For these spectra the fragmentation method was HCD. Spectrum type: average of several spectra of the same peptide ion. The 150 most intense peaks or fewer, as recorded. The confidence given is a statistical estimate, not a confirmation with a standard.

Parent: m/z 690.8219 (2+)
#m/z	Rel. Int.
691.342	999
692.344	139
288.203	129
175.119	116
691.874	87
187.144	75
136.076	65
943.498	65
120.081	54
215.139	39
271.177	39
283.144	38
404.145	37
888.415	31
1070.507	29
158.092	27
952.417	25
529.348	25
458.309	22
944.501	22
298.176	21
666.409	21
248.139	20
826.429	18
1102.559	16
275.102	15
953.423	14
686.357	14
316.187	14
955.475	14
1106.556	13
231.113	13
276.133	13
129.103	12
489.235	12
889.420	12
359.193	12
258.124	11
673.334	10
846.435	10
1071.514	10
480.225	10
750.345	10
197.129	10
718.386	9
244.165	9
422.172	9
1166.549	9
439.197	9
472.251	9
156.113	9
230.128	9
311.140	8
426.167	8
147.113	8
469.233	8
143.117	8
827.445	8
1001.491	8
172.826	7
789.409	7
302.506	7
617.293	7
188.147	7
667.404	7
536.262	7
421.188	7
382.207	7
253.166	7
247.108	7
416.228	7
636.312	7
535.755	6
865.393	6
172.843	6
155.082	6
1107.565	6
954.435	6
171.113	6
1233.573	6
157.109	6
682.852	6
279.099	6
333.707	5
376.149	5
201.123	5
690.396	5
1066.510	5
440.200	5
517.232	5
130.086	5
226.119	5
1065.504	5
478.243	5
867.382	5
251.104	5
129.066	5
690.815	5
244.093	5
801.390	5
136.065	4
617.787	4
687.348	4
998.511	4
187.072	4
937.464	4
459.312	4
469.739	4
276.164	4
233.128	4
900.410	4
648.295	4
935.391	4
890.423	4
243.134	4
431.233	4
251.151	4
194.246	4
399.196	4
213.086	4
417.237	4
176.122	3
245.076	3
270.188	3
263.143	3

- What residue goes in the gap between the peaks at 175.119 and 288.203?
  A gap of 113.084 fits leucine or isoleucine (L/I), residue mass 113.084.

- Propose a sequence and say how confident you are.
  FYDEC[Carbamidomethyl]HAGLIR, 0.99

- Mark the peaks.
  288.203 -> y2; 175.119 -> y1; 136.076 -> imm Y; 120.081 -> imm F; 271.177 -> y2-NH3; 283.144 -> a2; 1070.507 -> y9; 158.092 -> y1-NH3; 529.348 -> y5; 458.309 -> y4; 666.409 -> y6; 826.429 -> y7; 955.475 -> y8; 1071.514 -> y9 13C; 311.140 -> b2; 426.167 -> b3; 469.233 -> y8-H2O++; 143.117 -> int GL-CO; 827.445 -> y7 13C; 617.293 -> y10++; 667.404 -> y6 13C; 536.262 -> y9++ 13C; 535.755 -> y9++; 171.113 -> int GL; 1233.573 -> y10; 157.109 -> y1-H2O; 279.099 -> int YD; 333.707 -> y6++; 478.243 -> y8++; 251.104 -> int YD-CO; 129.066 -> int AG; 690.815 -> prec++; 617.787 -> y10++ 13C; 937.464 -> y8-H2O; 459.312 -> y4 13C; 469.739 -> y8-H2O++ 13C; 176.122 -> y1 13C; 245.076 -> int DE; 270.188 -> y2-H2O

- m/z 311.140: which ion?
  The ion b2 gives the peak at m/z 311.140; it corresponds to the first 2 residues (FY), charge 1+.